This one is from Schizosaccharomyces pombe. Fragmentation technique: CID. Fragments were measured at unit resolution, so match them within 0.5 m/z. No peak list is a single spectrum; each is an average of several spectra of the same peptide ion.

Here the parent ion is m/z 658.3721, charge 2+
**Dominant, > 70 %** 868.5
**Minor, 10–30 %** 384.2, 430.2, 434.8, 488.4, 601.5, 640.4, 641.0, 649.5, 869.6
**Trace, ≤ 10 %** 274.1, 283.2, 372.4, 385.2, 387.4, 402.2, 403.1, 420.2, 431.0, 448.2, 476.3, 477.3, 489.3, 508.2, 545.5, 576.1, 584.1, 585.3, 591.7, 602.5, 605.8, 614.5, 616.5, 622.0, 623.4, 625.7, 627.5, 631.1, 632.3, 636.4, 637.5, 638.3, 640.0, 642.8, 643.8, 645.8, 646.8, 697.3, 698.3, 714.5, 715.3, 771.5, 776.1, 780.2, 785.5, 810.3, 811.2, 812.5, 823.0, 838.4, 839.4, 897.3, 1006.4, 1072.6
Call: ENGFPGLITIVR
Chance of being right: 99%
Competing matches: none close
Chemical formula: C60H98N16O17
Intensity explained: 52%
Peak labels: 274.1 -> y2 | 387.4 -> y3 | 488.4 -> y4 | 601.5 -> y5 | 714.5 -> y6 | 771.5 -> y7 | 868.5 -> y8 | 434.8 -> y8++ | 1072.6 -> y10 | 448.2 -> b4 | 283.2 -> b3-H2O | 430.2 -> b4-H2O | 420.2 -> a4 | 649.5 -> parent-H2O++ | 489.3 -> y4 iso1 | 602.5 -> y5 iso1 | 869.6 -> y8 iso1